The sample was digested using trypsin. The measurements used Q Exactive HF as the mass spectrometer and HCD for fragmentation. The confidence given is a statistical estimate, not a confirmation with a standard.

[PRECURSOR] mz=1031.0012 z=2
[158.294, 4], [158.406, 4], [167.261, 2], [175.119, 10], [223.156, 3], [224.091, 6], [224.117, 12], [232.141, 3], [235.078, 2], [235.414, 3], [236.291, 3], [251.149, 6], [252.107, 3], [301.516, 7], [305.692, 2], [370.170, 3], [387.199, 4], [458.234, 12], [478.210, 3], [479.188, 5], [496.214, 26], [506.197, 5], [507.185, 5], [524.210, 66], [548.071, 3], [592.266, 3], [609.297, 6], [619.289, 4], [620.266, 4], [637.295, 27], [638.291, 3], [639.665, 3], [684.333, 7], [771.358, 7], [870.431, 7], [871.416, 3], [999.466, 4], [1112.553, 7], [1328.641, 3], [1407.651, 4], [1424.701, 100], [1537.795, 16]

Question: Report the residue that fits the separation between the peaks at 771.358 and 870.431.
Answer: The spacing of 99.073 matches valine (V), whose residue mass is 99.068.

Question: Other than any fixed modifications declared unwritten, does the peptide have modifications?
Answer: Yes. On the peptide: acetylation on the N-terminus.

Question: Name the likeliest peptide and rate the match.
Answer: [+42.0106]-TENHLPSQLEVSPEAPDR (99%)

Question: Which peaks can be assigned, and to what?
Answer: 1424.701 is y13, 524.210 is b4, 637.295 is b5, 496.214 is a4, 1537.795 is y14, 458.234 is y4, 175.119 is y1, 870.431 is y8, 771.358 is y7, 1112.553 is y10, 684.333 is y6, 609.297 is a5, 251.149 is internal-HL, 506.197 is b4-H2O, 507.185 is b4-NH3, 620.266 is b5-NH3, 619.289 is b5-H2O, 387.199 is y3, 999.466 is y9, 252.107 is internal-NH, 223.156 is internal-HL-CO, 370.170 is y3-NH3

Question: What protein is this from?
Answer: Fructose-1,6-bisphosphatase (glpX, A0ABY6IAY5), residues 2 to 19.

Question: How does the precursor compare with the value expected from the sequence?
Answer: Theory gives m/z 1030.9978; the error is then +3.3 ppm.

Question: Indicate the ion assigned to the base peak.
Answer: The peak at m/z 1424.701 is the ion y13, which here means the last 13 residues (PSQLEVSPEAPDR), charge 1+.

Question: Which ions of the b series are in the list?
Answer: b4 and b5.